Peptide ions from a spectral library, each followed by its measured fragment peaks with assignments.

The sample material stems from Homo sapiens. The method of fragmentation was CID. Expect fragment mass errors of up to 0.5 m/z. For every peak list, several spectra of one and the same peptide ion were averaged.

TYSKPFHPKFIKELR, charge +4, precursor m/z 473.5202
543.30: 100 y13³⁺
465.00: 55
603.50: 29
444.70: 27
467.70: 25
516.10: 22 y8²⁺
461.60: 22
462.70: 21
464.20: 20
458.00: 18
575.10: 17
456.40: 17
455.30: 16
560.50: 15
451.30: 14
597.00: 13
642.80: 13
417.40: 13 y3
288.70: 12
373.30: 11
452.70: 11
547.40: 10
492.60: 10
521.20: 10
437.70: 10
460.00: 10
592.70: 10
446.00: 10
430.50: 9
587.80: 9
611.00: 9
537.10: 8
604.70: 8
454.00: 8
427.50: 7
411.10: 7
645.00: 7
593.90: 7
420.40: 7
428.50: 7
662.30: 7
416.20: 6
584.40: 6 y9²⁺
568.50: 6
579.20: 6
429.40: 5
583.30: 5
385.50: 5
589.60: 5
544.40: 5
407.90: 5
298.40: 5
386.70: 5
415.30: 5
573.20: 5
333.80: 5
537.90: 5
413.40: 5
403.50: 4
466.10: 4
433.00: 4
621.20: 4
171.40: 4
422.80: 4
Certainty: 0.95

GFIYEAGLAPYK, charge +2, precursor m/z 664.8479
922.30: 100 b9
407.30: 82 y3
478.30: 71 y4
851.30: 68 b8
648.40: 24 y6
1011.40: 23 y9
923.20: 22 b9 iso1
719.30: 22 y7
852.20: 15 b8 iso1
848.50: 15 y8
610.10: 13 b5
681.20: 11 b6
1182.40: 11 b11
904.30: 11 b9-H2O
479.30: 11 y4 iso1
408.30: 10 y3 iso1
833.40: 10 b8-H2O
562.80: 9 y10²⁺
591.40: 8 y5
1012.30: 8 y9 iso1
738.10: 6 b7
908.30: 6
655.60: 6
649.30: 6 y6 iso1
643.30: 5
720.30: 5
647.30: 5
592.30: 5
481.00: 4 b4
318.00: 4 b3
653.10: 4
834.30: 4 b8-H2O iso1
849.30: 4
1124.40: 3 y10
646.10: 3
905.40: 3 b9-H2O iso1
656.40: 3
500.10: 3
611.20: 3 b5 iso1
823.20: 3
649.70: 3
630.00: 3
644.40: 2
645.40: 2
894.20: 2
310.20: 2 y2
739.30: 2
273.10: 2
638.40: 2
389.30: 2
582.20: 2
563.70: 2
651.20: 2
620.30: 2
629.20: 2
460.40: 2
1019.40: 2 b10
261.10: 2
453.10: 2
635.50: 2
1125.30: 2 y10 iso1
626.60: 1
233.20: 1
625.40: 1
Certainty: 0.99

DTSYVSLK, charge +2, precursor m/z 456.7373
438.80: 100
447.80: 78 p-H2O²⁺
696.40: 29 y6
609.30: 22 y5
446.20: 19 y4
444.20: 19
448.50: 13
286.10: 12 b3-H2O
449.70: 11
425.90: 8
347.30: 7 y3
217.10: 7 b2
420.50: 6
559.30: 6
429.70: 6
413.30: 5
646.40: 5
566.40: 5 b5
404.10: 5
764.50: 4
610.70: 4
440.20: 4
467.10: 4 b4
618.30: 4
532.60: 4
304.10: 4 b3
697.40: 4 y6 iso1
546.50: 4
548.30: 4 b5-H2O
274.20: 4
764.00: 3
395.60: 3
427.50: 3
198.90: 3
582.10: 3
431.80: 3
410.60: 3
573.60: 3
404.90: 3
189.20: 3
390.30: 3
411.70: 3
430.90: 3
399.20: 3
416.10: 3
380.70: 3
424.80: 3
553.30: 3
475.50: 3
589.50: 3
545.50: 3
637.70: 3
357.20: 2
604.50: 2
635.40: 2
383.00: 2
144.20: 2
428.50: 2
378.20: 2
478.30: 2
260.00: 2
766.50: 2 b7
348.80: 2
552.20: 2
Certainty: 0.99

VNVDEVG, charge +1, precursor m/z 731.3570
656.40: 100 b6
639.30: 69 b6-NH3
540.30: 36 b5-NH3
557.30: 36 b5
522.20: 23
621.30: 22
713.40: 18 p-H2O
714.40: 16
638.20: 16 b6-H2O
688.40: 15
428.30: 14 b4
539.30: 13 b5-H2O
611.30: 10
494.10: 9
411.20: 9
518.20: 9 y5
628.40: 8
523.50: 7
344.20: 7
441.20: 7
512.30: 6
443.10: 5
458.20: 5
712.60: 5
410.10: 5
593.30: 5
425.30: 5
329.20: 4
492.40: 4
603.30: 4
424.20: 4
524.40: 4
687.40: 4
423.20: 4
620.30: 4
632.30: 3
594.50: 3
529.30: 3
511.30: 3
429.30: 3 b4 iso1
541.20: 3 b5-NH3 iso1
419.20: 3
326.20: 3
509.20: 3
245.20: 2
464.30: 2
696.50: 2
393.30: 2
313.30: 2
214.20: 2
495.40: 2
568.20: 2
496.20: 2
477.40: 2
542.40: 2
412.30: 2
440.20: 1
497.30: 1
667.20: 1
Certainty: 0.99

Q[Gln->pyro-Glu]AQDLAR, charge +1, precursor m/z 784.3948
359.30: 100 y3
426.20: 92 b4
766.40: 26 p-H2O
539.10: 21
767.40: 15
311.20: 15 b3
380.20: 12
511.20: 11 a5
360.30: 10 y3 iso1
427.20: 10 b4 iso1
474.30: 7
324.30: 6
457.40: 5
610.20: 5
342.30: 4
585.40: 4
742.40: 4
244.20: 4
602.40: 4 y5
765.20: 4
409.20: 3
456.30: 3
592.30: 3 b6-H2O
540.20: 3
362.20: 3
408.20: 3 b4-H2O
494.40: 3
512.30: 2
398.20: 2
357.20: 2
768.40: 2
521.20: 2
246.20: 2
757.40: 2
493.30: 2
748.40: 2
584.50: 2
675.70: 2
381.20: 2
564.20: 2
738.40: 2
410.30: 2
740.50: 2
439.10: 2
522.10: 2
720.30: 2
294.20: 2
312.20: 2
453.00: 2
712.60: 2
341.40: 2
339.20: 2
749.50: 2
761.10: 2
524.50: 2
369.40: 1
724.50: 1
611.30: 1
593.40: 1 b6-H2O iso1
325.30: 1
741.90: 1
743.40: 1
669.90: 1
723.30: 1
Certainty: 0.99